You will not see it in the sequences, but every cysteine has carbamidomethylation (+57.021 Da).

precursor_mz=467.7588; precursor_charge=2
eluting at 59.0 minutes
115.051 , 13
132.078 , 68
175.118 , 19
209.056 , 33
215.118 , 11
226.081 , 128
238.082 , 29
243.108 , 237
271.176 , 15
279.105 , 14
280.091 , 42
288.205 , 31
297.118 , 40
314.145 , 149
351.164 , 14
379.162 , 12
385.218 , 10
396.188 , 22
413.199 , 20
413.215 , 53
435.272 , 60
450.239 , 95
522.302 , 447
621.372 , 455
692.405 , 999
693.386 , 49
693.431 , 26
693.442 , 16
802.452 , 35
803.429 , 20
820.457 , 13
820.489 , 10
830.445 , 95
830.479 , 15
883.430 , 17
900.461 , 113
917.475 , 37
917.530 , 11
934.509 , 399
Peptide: NQAVSFLR (confident, 99%)
Chemical formula: C41H67N13O12
Theoretical neutral mass: 933.5032 Da
Intensity explained: 81%
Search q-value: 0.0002
Protein match: Charged multivesicular body protein 1 (D915_010968, A0A2H1BSG0)
Position in protein: 57-64
Organism: Fasciola hepatica
Order not shown by the fragments: none
Explained peaks:
175.118 y1
288.205 y2
435.272 y3
522.302 y4
621.372 y5
692.405 y6
820.457 y7
243.108 b2
314.145 b3
413.215 b4
271.176 y2-NH3
802.452 y7-H2O
803.429 y7-NH3
226.081 b2-NH3
297.118 b3-NH3
396.188 b4-NH3
385.218 a4
934.509 parent

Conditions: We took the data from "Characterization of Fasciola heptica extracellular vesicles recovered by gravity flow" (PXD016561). Derived from Fasciola hepatica. Proteolytic enzyme: trypsin.